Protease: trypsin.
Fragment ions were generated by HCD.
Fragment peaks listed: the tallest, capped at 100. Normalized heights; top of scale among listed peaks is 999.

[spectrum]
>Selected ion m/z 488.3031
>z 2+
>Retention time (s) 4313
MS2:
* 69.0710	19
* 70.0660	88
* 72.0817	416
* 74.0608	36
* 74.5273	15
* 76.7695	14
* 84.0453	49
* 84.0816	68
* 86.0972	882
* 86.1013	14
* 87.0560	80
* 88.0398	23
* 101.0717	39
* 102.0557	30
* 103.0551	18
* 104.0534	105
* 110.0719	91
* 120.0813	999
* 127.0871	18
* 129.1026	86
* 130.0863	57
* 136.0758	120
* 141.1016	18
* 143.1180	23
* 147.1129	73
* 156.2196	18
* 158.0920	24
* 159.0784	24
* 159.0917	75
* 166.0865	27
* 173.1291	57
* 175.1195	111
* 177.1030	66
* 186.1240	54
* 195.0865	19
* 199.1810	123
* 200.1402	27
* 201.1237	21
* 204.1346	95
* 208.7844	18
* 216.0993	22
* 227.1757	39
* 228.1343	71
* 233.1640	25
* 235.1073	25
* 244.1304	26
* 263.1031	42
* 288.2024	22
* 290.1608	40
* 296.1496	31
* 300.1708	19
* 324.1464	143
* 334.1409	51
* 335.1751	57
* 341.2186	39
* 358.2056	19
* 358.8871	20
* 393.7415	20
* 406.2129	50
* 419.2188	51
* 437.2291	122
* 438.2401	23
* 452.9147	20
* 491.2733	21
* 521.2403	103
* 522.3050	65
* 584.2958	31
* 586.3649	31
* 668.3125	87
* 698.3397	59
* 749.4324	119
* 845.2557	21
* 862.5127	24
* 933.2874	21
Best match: ILNLFSLR
Chance of being right: 0.70
Assigned peaks:
- immonium F, 120.0813
- immonium L/I, 86.0972
- a(2), 199.1810
- y(6), 749.4324
- y(1), 175.1195
- immonium N, 87.0560
- internal LN, 228.1343
- y(4), 522.3050
- internal SL-CO, 173.1291
- b(3), 341.2186
- b(2), 227.1757
- internal LN-CO, 200.1402
- internal FS, 235.1073
- y(1)-NH3, 158.0920
- y(7), 862.5127
- y(2), 288.2024
- internal SL, 201.1237
- y(3)-NH3, 358.2056